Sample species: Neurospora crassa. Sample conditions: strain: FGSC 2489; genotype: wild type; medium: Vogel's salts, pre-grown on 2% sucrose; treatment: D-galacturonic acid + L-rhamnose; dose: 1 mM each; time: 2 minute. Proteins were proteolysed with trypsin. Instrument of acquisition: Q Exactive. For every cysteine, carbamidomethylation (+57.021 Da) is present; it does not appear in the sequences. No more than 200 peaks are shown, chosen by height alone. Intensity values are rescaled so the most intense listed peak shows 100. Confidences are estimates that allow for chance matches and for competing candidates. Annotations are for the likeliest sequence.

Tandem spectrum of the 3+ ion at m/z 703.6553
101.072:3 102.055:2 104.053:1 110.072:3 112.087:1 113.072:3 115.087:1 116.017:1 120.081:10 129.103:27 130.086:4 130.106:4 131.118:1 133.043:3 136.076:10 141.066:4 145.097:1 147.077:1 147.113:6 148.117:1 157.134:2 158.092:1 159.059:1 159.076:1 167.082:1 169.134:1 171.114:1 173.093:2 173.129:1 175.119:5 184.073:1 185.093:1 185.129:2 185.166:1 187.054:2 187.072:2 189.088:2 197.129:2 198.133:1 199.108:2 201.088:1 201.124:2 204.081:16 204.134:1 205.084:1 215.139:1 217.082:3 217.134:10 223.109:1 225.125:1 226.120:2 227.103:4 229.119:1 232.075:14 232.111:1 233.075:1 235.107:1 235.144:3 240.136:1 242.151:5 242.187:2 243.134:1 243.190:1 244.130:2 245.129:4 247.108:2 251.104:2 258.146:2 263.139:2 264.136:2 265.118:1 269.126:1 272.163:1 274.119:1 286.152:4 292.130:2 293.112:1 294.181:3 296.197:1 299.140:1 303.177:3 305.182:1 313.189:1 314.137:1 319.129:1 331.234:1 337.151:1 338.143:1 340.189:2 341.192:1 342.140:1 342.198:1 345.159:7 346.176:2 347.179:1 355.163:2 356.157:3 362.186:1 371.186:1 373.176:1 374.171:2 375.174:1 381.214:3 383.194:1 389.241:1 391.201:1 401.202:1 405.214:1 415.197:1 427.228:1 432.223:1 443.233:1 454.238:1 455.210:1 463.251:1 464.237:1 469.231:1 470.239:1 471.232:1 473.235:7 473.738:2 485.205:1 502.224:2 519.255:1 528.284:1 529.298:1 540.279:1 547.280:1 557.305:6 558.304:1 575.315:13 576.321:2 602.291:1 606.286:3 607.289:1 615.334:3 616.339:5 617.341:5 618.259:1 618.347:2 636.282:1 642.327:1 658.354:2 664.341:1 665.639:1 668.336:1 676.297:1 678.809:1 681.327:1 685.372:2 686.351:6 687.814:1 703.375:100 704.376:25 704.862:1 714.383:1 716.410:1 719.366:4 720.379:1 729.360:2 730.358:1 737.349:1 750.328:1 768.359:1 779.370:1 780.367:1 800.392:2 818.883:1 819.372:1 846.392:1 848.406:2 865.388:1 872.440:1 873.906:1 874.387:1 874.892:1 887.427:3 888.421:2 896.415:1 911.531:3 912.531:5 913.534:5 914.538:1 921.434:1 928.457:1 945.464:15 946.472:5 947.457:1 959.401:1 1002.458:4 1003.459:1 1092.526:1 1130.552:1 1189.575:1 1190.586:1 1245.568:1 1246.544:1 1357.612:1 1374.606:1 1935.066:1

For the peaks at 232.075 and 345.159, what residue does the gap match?
Observed 113.084, residue mass 113.084, matched to leucine or isoleucine (L/I).

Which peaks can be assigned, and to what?
147.11: y1 +K, 294.18: y2 +F, 381.21: y3 +S, 528.28: y4 +F, 642.33: y5 +N, 729.36: y6 +S, 800.39: y7 +A, 887.43: y8 +S, 1002.46: y9 +D, 1130.55: y10 +K, 1245.57: y11 +D, 1374.61: y12 +E, 687.81: y12^2, 737.35: y13^2 +V, 818.88: y14^2 +Y, 232.08: b2 +CA, 345.16: b3 +I, 636.28: b5 +QY, 129.10: y1-H2O, 130.09: y1-NH3, 678.81: y12-H2O^2, 873.91: y15-H2O^2, 874.39: y15-NH3^2, 455.21: b4-H2O, 846.39: b7-H2O, 133.04: a1, 204.08: a2, 313.19: AIQ internal, 391.20: QYV internal, 405.21: IQY internal, 101.07: immonium Q, 102.06: immonium E, 120.08: immonium F, 136.08: immonium Y, 130.11: y1-H2O isotope, 148.12: y1 isotope, 205.08: a2 isotope, 730.36: y6 isotope, 874.89: y15-NH3^2 isotope, 1003.46: y9 isotope

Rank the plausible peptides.
* CAIQYVEDKDSASNFSFK 99%